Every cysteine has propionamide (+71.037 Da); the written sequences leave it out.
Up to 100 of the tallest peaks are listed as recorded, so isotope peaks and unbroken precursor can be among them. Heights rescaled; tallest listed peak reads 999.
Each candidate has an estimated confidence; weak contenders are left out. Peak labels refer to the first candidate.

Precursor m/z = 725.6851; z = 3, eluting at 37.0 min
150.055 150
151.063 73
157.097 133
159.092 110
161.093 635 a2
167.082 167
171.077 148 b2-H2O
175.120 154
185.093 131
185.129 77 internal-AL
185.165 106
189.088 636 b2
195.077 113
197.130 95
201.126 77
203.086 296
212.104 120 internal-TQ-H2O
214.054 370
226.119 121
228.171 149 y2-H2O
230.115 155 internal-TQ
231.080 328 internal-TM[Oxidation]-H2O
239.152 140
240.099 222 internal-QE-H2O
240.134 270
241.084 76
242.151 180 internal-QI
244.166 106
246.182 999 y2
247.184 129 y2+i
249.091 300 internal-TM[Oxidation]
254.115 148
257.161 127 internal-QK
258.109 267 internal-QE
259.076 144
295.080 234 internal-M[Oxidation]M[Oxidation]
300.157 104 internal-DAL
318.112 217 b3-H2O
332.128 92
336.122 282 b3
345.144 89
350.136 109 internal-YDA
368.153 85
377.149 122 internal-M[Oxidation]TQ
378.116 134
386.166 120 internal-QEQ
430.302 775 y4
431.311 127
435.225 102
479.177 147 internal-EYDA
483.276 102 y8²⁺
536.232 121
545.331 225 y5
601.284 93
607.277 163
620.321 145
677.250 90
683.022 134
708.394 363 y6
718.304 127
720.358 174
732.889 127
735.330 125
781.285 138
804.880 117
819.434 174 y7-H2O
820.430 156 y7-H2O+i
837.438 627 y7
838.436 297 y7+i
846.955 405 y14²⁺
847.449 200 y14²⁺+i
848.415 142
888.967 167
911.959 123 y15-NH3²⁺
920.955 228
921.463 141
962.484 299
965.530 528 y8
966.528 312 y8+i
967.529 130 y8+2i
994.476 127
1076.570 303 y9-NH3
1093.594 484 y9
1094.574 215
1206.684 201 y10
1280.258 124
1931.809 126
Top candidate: STM[Oxidation]M[Oxidation]TQEQIQKEYDALVK (0.99)
Theoretical neutral mass: 2174.0235 Da; Cleavages seen: 11 of 17; Source protein: Unconventional myosin-VI (MYO6, Q9UM54); Residues: 887-904; Species: Homo sapiens; Residues whose order the peaks leave open: S1-T2, T5-Q8, A15-L16, V17-K18

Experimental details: Derived from Homo sapiens. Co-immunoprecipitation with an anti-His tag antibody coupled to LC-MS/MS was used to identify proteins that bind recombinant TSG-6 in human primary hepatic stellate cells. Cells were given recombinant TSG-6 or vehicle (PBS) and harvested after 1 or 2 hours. Experimental condition: material: primary hepatic stellate cells; treatment: recombinant His-tagged TSG-6; time: 2 h; extract: anti-His tag co-immunoprecipitation. Enzyme used for proteolysis: trypsin. Acquisition: HCD on Orbitrap Fusion.